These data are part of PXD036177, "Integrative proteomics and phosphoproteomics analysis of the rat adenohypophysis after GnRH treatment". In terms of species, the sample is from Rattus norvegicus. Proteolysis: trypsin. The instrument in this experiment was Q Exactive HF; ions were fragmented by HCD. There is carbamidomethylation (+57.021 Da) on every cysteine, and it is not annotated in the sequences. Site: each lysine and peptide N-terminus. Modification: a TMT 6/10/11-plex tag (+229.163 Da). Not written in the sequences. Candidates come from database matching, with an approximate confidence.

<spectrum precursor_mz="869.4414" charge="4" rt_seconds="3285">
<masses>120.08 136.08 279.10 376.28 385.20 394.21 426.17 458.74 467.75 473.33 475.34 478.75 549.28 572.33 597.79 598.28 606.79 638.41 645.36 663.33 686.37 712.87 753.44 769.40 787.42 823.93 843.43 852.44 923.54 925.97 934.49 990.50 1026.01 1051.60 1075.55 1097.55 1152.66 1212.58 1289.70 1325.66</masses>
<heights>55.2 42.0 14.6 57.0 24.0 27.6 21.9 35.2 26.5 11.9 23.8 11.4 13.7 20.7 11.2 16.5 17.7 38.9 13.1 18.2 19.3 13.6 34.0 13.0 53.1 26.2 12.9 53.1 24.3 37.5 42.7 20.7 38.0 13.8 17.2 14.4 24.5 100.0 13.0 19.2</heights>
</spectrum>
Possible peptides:
* DVQNTFYDIVAEFGPMEHTQAVDYVK: 99%
Calculated mass: 3473.7219 Da; Bond coverage: 20 of 25; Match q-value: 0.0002; Source protein: NADPH--cytochrome P450 reductase (Por, P00388); Taxon: Rattus norvegicus; Order not fixed by the main ion series: D1-Q3, P15-E17, A21-V22
Peak identities:
  120.08 Imm-F
  136.08 Imm-Y
  279.10 internal-YD
  376.28 y1+
  426.17 internal-FYD
  475.34 y2+
  572.33 b3+
  638.41 y3+
  645.36 y9++
  686.37 b4+
  753.44 y4+
  769.40 b5-H2O+
  787.42 b5+
  823.93 y12++
  843.43 y13-H2O++
  852.44 y13++
  923.54 y6+
  925.97 y14++
  934.49 b6+
  990.50 y15++
  1026.01 y16++
  1051.60 y7+
  1075.55 y17++
  1097.55 b7+
  1152.66 y8+
  1212.58 b8+
  1289.70 y9+
  1325.66 b9+